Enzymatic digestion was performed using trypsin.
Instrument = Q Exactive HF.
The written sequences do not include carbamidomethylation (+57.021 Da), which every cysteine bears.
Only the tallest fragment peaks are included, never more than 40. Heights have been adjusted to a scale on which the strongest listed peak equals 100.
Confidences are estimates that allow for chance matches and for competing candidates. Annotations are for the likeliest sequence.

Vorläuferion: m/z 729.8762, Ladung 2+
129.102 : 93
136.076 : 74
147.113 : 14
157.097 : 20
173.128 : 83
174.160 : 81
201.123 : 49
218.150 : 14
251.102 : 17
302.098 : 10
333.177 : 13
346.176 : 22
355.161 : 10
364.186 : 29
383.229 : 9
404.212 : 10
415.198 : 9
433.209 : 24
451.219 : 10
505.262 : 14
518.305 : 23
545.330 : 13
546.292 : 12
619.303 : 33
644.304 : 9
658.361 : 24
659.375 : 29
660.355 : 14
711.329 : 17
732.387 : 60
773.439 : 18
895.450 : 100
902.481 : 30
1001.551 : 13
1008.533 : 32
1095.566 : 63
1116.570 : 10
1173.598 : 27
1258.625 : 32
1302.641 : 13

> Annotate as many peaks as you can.
ion	m/z
y1-H2O+	129.10
imm(Y)	136.08
y1+	147.11
a2+	173.13
b2+	201.12
y2+	218.15
int YS	251.10
y3+	333.18
b3-H2O+	346.18
b3+	364.19
y4+	404.21
b4-H2O+	433.21
b4+	451.22
y5+	505.26
b5-H2O+	546.29
y6+	619.30
y7+	732.39
y8+	895.45
y9+	1008.53
y10+	1095.57
y11+	1258.63

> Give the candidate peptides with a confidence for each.
SLYSLYLNTADAK
Certainty: firm

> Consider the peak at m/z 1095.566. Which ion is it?
The peak at m/z 1095.566 is assigned to y10+, which represents the last 10 residues (SLYLNTADAK), charge 1+.

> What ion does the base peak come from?
The peak at m/z 895.450 is the ion y8+, which here means the last 8 residues (YLNTADAK), charge 1+.